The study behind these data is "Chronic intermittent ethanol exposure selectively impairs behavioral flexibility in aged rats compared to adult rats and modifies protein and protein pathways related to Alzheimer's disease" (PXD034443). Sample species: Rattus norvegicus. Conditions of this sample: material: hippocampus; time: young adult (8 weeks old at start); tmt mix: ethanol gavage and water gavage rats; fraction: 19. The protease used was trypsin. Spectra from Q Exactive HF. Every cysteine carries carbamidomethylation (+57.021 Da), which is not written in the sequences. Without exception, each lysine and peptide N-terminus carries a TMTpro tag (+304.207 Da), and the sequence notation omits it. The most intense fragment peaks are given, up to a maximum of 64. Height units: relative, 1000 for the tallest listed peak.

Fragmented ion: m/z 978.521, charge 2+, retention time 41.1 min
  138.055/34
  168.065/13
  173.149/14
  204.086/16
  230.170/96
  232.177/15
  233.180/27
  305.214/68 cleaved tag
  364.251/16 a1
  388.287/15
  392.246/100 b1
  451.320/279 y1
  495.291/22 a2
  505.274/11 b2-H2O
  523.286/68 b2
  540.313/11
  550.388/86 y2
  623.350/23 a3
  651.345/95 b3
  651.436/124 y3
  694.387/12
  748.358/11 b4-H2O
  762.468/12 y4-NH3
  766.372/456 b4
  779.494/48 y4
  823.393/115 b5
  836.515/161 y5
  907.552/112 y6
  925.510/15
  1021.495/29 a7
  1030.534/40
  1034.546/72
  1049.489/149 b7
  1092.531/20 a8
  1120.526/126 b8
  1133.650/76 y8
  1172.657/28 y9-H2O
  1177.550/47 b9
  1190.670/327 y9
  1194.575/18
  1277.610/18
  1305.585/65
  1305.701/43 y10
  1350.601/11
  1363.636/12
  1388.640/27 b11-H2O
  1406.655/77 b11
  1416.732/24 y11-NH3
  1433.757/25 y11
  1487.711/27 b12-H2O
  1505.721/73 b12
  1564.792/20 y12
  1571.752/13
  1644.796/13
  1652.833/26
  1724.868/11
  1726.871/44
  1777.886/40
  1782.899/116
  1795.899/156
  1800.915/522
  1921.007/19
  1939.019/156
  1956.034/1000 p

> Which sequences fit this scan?
SMQDGPEAGQTVK
Confidence: 99%

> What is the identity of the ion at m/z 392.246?
What appears at m/z 392.246 is b1, namely the first residue (S), charge 1+.

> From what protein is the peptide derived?
Bis(5'-adenosyl)-triphosphatase (Fhit, Q9JIX3), residues 81 to 93.

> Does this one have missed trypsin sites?
Missed cleavages: none.